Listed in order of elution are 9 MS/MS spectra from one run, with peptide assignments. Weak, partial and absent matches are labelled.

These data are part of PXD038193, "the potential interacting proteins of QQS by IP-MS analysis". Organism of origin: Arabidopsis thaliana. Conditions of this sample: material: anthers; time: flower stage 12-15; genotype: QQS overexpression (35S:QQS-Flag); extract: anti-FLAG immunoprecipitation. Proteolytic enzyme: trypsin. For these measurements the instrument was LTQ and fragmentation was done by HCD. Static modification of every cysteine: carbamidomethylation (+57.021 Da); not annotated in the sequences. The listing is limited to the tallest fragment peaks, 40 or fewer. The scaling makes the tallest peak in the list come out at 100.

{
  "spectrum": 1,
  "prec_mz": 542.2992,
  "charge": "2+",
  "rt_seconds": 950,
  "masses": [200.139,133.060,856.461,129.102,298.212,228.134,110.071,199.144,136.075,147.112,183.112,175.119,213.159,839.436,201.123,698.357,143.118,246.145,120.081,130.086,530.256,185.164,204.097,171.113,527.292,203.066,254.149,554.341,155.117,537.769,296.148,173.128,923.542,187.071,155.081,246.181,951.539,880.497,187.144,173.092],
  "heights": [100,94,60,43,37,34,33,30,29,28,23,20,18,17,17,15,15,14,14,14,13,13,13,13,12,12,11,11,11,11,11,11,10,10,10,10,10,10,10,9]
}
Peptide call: NLGLRPGATAN (65%)
What each peak is: y1 at 133.060, y2 at 204.097, y6 at 530.256, y9 at 856.461, b2 at 228.134, b5 at 554.341, b9 at 880.497, b10 at 951.539, y2-NH3 at 187.071, y9-NH3 at 839.436, a2 at 200.139, a10 at 923.542, internal LG-CO at 143.118, internal PG at 155.081, internal LG at 171.113, internal AT at 173.092

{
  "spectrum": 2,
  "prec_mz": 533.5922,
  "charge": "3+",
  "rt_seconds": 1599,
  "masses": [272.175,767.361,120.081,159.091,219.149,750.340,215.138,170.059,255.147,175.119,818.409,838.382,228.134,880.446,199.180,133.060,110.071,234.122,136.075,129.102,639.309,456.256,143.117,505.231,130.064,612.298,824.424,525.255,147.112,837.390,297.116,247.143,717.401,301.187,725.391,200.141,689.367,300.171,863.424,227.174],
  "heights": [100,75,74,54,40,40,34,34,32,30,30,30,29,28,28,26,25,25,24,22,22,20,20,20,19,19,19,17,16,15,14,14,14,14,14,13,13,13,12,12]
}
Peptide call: NFVDIHDSVDSPPR via the M+1 peak (30%)
What each peak is: y1 at 175.119, y2 at 272.175, y4 at 456.256, y9++ at 505.231, y2-NH3 at 255.147, a2 at 234.122, imm. H at 110.071, imm. F at 120.081

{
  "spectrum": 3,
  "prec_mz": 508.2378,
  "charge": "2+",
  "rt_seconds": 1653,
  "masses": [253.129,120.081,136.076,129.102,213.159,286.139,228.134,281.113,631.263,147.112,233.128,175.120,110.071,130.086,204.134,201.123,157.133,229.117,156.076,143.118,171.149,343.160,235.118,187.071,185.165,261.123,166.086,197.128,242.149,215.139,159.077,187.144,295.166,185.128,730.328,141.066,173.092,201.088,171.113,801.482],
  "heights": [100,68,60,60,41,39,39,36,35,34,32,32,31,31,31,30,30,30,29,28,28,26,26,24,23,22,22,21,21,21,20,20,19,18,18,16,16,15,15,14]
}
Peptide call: ADVVACFPH (99%)
What each peak is: y1 at 156.076, y2 at 253.129, y5 at 631.263, y6 at 730.328, b2 at 187.071, b3 at 286.139, y2-H2O at 235.118, a2 at 159.077, imm. H at 110.071, imm. F at 120.081

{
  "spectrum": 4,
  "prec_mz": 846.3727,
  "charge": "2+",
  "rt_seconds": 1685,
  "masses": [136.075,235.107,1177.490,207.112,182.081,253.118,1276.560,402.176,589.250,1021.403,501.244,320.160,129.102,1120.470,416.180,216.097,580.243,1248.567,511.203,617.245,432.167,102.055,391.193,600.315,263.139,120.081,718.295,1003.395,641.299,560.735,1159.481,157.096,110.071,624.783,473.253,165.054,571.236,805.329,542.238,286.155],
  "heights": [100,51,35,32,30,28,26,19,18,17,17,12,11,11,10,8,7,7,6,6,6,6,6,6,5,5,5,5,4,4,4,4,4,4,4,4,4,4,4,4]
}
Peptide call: YMHGGATSSEVGVYAY (99%)
What each peak is: y1 at 182.081, y2 at 253.118, y3 at 416.180, b3 at 432.167, b6 at 617.245, b7 at 718.295, b8 at 805.329, b10 at 1021.403, b10++ at 511.203, b11 at 1120.470, b11++ at 560.735, b12 at 1177.490, b12++ at 589.250, b13 at 1276.560, y2-H2O at 235.107, b10-H2O at 1003.395, b12-H2O at 1159.481, b12-H2O++ at 580.243, a13 at 1248.567, internal VG-CO at 129.102, internal VG at 157.096, internal VY at 263.139, internal GVY at 320.160, imm. E at 102.055, imm. H at 110.071, imm. Y at 136.075

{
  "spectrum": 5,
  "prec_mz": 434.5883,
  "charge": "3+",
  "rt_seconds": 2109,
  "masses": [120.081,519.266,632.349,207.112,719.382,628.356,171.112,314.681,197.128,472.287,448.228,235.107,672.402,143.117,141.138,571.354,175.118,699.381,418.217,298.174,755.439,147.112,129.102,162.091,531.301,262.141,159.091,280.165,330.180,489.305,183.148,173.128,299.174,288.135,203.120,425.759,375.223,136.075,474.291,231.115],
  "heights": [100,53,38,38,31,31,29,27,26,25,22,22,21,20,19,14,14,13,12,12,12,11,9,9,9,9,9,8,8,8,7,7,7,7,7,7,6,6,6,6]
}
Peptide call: KGEVDGLLTGALK via the M+1 peak (40%); else KMIVTGRQNVR (5%)
The evidence is split between these peptides.
What each peak is, taking the likeliest candidate: y1 at 147.112, y5 at 489.305, b7 at 699.381, y1-H2O at 129.102

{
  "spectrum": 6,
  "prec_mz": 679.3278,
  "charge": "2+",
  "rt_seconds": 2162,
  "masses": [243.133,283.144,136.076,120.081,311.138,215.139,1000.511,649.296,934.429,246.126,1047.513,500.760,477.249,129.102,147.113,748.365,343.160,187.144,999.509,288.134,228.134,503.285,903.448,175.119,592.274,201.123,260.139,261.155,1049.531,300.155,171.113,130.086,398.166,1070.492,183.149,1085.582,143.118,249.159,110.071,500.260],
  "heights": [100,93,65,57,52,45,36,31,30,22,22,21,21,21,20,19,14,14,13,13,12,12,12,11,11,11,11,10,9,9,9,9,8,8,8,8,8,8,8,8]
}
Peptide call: FYLGEVGN(deam)GAAMK (98%)
What each peak is: y1 at 147.113, y5 at 477.249, y6 at 592.274, y7 at 649.296, y8 at 748.365, y10 at 934.429, y11 at 1047.513, b2 at 311.138, y1-H2O at 129.102, y1-NH3 at 130.086, a2 at 283.144, internal LG-CO at 143.118, internal LG at 171.113, internal LGE at 300.155, internal GEVG at 343.160, imm. F at 120.081, imm. Y at 136.076

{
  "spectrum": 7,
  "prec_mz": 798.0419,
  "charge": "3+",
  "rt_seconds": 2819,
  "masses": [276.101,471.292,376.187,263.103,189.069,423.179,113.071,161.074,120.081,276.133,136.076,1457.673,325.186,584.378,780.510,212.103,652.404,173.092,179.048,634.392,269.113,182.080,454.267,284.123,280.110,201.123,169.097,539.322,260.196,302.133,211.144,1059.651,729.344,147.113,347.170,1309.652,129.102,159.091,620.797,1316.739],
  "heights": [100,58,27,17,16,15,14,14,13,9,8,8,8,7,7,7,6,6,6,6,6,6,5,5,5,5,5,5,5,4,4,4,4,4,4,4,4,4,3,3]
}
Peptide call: GMVDSVFQAPMGTGTHHAVLSSY (60%)
What each peak is: y1 at 182.080, y2 at 269.113, y14 at 1457.673, y14++ at 729.344, b2 at 189.069, a2 at 161.074, imm. F at 120.081, imm. Y at 136.076

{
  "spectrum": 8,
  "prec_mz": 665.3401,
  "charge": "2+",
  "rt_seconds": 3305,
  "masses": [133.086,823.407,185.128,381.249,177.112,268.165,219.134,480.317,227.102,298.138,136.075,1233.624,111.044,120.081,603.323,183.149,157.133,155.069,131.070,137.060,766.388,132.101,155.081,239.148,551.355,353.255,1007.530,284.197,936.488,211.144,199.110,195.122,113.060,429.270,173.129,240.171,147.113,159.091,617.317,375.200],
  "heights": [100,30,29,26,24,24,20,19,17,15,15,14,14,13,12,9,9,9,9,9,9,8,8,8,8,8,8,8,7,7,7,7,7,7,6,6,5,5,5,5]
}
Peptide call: YSEFINFPISL (70%)
What each peak is: y1 at 132.101, y2 at 219.134, y4 at 429.270, imm. F at 120.081, imm. Y at 136.075

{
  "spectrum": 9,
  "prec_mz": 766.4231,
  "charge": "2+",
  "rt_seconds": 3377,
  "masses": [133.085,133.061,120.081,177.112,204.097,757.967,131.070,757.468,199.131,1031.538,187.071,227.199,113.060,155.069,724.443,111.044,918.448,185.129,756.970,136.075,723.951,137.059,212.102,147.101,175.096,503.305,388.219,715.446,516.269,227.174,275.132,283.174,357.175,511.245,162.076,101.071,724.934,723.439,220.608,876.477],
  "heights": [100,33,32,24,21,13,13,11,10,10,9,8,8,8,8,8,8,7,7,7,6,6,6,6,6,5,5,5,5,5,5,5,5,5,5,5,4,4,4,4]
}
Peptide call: IDQATLFELILAAN (99%)
What each peak is: y1 at 133.061, y2 at 204.097, y3 at 275.132, y4 at 388.219, b3 at 357.175, b8 at 918.448, b9 at 1031.538, y2-NH3 at 187.071, b5-H2O at 511.245, imm. Q at 101.071, imm. F at 120.081